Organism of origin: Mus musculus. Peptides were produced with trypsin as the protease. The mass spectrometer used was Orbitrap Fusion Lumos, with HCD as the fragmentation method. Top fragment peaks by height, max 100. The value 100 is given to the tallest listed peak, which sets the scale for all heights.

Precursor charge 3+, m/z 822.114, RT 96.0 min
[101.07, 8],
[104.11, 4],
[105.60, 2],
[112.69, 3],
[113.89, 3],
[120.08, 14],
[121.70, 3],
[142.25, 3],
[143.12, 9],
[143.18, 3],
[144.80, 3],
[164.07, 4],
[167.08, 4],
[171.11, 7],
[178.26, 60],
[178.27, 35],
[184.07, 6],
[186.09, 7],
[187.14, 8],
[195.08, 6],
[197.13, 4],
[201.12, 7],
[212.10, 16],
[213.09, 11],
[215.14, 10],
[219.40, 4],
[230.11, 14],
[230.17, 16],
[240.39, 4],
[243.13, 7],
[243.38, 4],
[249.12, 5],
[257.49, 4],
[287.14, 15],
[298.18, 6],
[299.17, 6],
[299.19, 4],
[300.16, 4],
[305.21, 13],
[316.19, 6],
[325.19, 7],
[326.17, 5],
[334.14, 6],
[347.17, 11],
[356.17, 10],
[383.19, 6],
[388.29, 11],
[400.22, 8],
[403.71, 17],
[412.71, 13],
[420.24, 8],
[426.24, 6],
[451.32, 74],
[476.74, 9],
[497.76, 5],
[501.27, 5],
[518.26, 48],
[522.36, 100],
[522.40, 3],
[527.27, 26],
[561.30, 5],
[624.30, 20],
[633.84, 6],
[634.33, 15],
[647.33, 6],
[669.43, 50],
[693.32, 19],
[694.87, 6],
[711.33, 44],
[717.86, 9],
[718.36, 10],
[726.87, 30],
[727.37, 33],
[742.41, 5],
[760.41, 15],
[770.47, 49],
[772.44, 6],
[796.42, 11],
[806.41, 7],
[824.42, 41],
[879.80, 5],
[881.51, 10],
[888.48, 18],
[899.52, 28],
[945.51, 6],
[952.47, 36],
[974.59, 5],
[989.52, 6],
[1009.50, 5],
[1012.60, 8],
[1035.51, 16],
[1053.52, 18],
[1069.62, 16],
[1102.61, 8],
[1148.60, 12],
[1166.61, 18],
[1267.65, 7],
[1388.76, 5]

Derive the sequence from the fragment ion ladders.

Taking the precursor at m/z 822.114 with its charge of 3+, we get a neutral mass of 2463.320 Da.

y ladder (C-terminus first), start = water + proton (19.018):
y1 451.32: +432.30 = K(+304.21)
y2 522.36: +71.04 = A
y3 669.43: +147.07 = F
y4 770.47: +101.04 = T
y5 899.52: +129.05 = E
y6 1012.60: +113.08 = L/I
y7 1069.62: +57.02 = G
Going from the last y ion to the whole peptide (MH+): 1394.71 = a gap, not read here

Start at 1.007 (a proton) and follow the b series from the N-terminus:
b1 420.24: +419.23 = D with the terminal +304.21
b3 624.30: +204.06 = tentatively G + M(+15.99), order unknown
b4 711.33: +87.03 = S
b5 824.42: +113.09 = L/I
b6 952.47: +128.05 = Q
b7 1053.52: +101.05 = T
b8 1166.61: +113.09 = L/I
b9 1267.65: +101.04 = T

From b 1267.65, y 1069.62 and the neutral mass: 128.06 = Q

Result: (tmtpro)-D[204.06]SLQTLTQGLETFAK(tmtpro), incomplete where a mass is shown. L stands for leucine or isoleucine, which have the same mass.

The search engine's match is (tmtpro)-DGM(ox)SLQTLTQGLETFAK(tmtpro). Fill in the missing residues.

204.06 Da is GM(ox), whose residues add up to 204.057.
Peptide mass: 2463.318 Da (calculated).

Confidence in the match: confident, 99%
Explained peaks: y1 at 451.32, y2 at 522.36, y3 at 669.43, y4 at 770.47, y5 at 899.52, y6 at 1012.60, y7 at 1069.62, b1 at 420.24, b3 at 624.30, b4 at 711.33, b5 at 824.42, b6 at 952.47, b7 at 1053.52, b8 at 1166.61, b9 at 1267.65, y5-H2O at 881.51, b4-CH4SO at 647.33, b4-H2O at 693.32, b5-CH4SO at 760.41, b5-H2O at 806.41, b6-CH4SO at 888.48, b7-CH4SO at 989.52, b7-H2O at 1035.51, b8-CH4SO at 1102.61, b8-H2O at 1148.60, a5 at 796.42, int GL-CO at 143.12, int GL at 171.11, int QG at 186.09, int TL-CO at 187.14, int TL-H2O at 197.13, int SL at 201.12, int QT-H2O at 212.10, int TL at 215.14, int QT at 230.11, int LE at 243.13, int TF at 249.12, int TQG at 287.14, int TLT-H2O at 298.18, int QGL at 299.17, int GLE at 300.16, int TLT at 316.19, int LTQG at 400.22, Q immonium at 101.07, F immonium at 120.08, tag ion at 305.21